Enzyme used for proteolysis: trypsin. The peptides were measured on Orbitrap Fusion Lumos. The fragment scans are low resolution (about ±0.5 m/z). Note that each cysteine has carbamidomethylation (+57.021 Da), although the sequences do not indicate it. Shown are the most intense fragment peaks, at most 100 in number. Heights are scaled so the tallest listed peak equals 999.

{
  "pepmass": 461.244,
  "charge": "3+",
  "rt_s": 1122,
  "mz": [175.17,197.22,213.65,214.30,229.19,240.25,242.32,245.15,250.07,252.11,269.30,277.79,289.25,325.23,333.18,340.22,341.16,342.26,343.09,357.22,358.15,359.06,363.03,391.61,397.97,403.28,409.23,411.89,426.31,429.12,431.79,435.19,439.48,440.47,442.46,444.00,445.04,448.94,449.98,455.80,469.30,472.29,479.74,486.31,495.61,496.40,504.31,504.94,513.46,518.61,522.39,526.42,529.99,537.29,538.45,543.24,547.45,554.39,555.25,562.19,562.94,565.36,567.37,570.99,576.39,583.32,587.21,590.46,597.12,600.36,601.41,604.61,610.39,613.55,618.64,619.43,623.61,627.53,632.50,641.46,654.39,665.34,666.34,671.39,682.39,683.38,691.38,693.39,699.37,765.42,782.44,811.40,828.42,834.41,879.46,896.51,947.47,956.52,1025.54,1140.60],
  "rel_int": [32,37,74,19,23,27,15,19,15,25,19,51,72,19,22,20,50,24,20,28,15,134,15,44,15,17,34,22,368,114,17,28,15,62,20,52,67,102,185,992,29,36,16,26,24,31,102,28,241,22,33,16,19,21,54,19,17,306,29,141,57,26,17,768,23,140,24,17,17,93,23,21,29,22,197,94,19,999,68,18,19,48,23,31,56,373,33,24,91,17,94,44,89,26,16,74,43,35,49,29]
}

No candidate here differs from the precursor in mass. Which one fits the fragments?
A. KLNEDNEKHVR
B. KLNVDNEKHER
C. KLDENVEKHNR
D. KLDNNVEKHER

Which one? C, KLDENVEKHNR. Looking at matched b and y ions, we get 14 for A, 8 for B, 26 for C and 11 for D.

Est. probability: 0.99
Fragment assignments: 627.53 is y10++, 570.99 is y9++, 683.38 is y5, 426.31 is y3, 554.39 is y4, 513.46 is y8++, 583.32 is b5-NH3, 504.31 is y8-H2O++, 448.94 is y7++, 782.44 is y6, 600.36 is b5, 699.37 is b6, 828.42 is b7, 896.51 is y7, 213.65 is y3++, 289.25 is y2, 682.39 is b6-NH3, 1025.54 is y8, 956.52 is b8, 409.23 is y3-NH3, 175.17 is y1, 555.25 is y4 isotope, 1140.60 is y9, 469.30 is b4-NH3, 357.22 is b3, 486.31 is b4, 601.41 is b5 isotope, 537.29 is y4-NH3, 340.22 is b3-NH3